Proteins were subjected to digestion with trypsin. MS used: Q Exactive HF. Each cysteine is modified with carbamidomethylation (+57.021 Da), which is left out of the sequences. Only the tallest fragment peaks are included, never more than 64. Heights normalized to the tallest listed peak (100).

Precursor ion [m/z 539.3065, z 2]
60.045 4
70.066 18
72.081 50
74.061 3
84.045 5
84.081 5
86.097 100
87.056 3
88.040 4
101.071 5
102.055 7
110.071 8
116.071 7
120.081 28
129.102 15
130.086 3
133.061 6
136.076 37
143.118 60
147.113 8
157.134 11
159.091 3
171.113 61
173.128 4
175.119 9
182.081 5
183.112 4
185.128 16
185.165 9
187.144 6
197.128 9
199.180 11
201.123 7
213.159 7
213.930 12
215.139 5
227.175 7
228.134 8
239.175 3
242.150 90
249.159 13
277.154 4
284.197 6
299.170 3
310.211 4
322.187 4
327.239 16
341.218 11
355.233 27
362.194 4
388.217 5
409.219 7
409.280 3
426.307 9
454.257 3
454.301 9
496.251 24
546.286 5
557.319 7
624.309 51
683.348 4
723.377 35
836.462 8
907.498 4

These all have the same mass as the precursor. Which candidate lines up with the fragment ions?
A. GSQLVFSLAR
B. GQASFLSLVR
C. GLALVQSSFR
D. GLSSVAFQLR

Option C. Looking at matched b and y ions, we get 1 for A, 1 for B, 14 for C and 4 for D.

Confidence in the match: 0.99
Identified fragments: Imm-S = 60.045, Imm-V = 72.081, Imm-Q-NH3 = 84.045, Imm-L/I = 86.097, Imm-Q = 101.071, Imm-F = 120.081, a2 = 143.118, int(LA-CO) = 157.134, b2 = 171.113, y1 = 175.119, int(LA) = 185.128, int(LV-CO) = 185.165, int(LV) = 213.159, int(VQ) = 228.134, b3 = 242.150, int(ALV) = 284.197, y2 = 322.187, a4 = 327.239, int(LVQ) = 341.218, b4 = 355.233, y6++ = 362.194, y3 = 409.219, a5 = 426.307, y8++ = 454.257, b5 = 454.301, y4 = 496.251, y5 = 624.309, y6 = 723.377, y7 = 836.462, y8 = 907.498